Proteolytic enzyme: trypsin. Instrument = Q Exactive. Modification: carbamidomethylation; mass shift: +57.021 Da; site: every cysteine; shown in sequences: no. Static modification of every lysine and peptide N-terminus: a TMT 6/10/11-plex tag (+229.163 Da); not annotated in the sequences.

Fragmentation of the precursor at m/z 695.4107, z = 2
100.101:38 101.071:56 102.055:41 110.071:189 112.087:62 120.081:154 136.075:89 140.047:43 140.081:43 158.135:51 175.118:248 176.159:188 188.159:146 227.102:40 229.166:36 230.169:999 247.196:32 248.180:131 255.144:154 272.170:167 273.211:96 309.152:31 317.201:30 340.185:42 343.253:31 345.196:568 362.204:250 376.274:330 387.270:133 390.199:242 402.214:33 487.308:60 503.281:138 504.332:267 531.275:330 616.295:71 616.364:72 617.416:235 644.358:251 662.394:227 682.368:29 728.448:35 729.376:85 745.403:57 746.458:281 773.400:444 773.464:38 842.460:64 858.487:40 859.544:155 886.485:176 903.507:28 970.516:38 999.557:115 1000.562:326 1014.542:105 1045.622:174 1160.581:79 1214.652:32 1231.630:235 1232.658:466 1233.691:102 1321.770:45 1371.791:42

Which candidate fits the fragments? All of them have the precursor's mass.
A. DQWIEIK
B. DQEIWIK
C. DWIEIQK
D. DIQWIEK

It's C: DWIEIQK.

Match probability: 0.99
Peak annotations: y1 at 376.274 | y2 at 504.332 | y3 at 617.416 | y4 at 746.458 | y5 at 859.544 | y6 at 1045.622 | b1 at 345.196 | b2 at 531.275 | b3 at 644.358 | b4 at 773.400 | b5 at 886.485 | b6 at 1014.542 | y2-NH3 at 487.308 | y4-H2O at 728.448 | a1 at 317.201 | a2 at 503.281 | a3 at 616.364 | a4 at 745.403 | a5 at 858.487 | immonium Q at 101.071 | immonium E at 102.055 | cleaved tag at 230.169